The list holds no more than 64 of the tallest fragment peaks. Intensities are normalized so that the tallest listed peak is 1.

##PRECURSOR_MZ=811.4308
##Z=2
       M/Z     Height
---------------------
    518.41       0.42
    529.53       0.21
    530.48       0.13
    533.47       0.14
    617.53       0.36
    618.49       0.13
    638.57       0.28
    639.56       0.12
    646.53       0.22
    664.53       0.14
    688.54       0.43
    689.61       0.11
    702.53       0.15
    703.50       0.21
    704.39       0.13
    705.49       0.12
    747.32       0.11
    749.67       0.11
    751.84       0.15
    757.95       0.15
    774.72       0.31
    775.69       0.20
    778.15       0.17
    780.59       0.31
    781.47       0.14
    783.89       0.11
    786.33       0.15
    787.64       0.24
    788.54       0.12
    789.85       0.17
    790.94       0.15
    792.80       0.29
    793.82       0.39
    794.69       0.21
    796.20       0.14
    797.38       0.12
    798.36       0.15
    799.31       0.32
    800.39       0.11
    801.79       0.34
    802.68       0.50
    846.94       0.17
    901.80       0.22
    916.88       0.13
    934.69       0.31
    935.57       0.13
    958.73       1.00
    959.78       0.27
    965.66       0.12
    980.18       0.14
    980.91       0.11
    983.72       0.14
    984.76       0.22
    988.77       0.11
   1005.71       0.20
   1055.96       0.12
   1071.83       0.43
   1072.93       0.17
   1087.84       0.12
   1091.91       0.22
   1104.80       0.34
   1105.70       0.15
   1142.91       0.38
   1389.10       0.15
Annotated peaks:
518.41 y5
617.53 y6 +V
688.54 y7 +A
787.64 y8 +V
901.80 y9 +N
958.73 y10 +G
1071.83 y11 +L
1142.91 y12 +A
664.53 b7
934.69 b10 +GNV
1005.71 b11 +A
1104.80 b12 +V
533.47 b6-H2O
646.53 b7-H2O
703.50 b8-H2O
802.68 parent-H2O^2
618.49 y6+i
689.61 y7+i
788.54 y8+i
935.57 b10+i
959.78 y10+i
1072.93 y11+i
1105.70 b12+i
Sequences that fit:
1) SAASYALGNVAVGNLSK (firm, 99%)
Modifications: none
Calculated monoisotopic mass: 1620.8471 Da
Mass error: -0.1 ppm
Bond coverage: 8 of 16
From protein: Cullin-associated NEDD8-dissociated protein 1 (SELMODRAFT_142797, D8QSE9)
Precursor neutral mass: 1620.847 Da
Residues the ladder does not order: S1-Y5, G13-K17

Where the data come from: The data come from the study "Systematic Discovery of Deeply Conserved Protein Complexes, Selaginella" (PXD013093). The material is from Selaginella moellendorffii. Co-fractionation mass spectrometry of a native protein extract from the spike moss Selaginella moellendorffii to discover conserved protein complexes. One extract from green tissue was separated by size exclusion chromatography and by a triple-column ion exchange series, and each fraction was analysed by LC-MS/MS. The protease used was trypsin. Mass spectrometer used: Orbitrap Fusion Lumos. Fragments were measured at unit resolution, so match them within 0.5 m/z.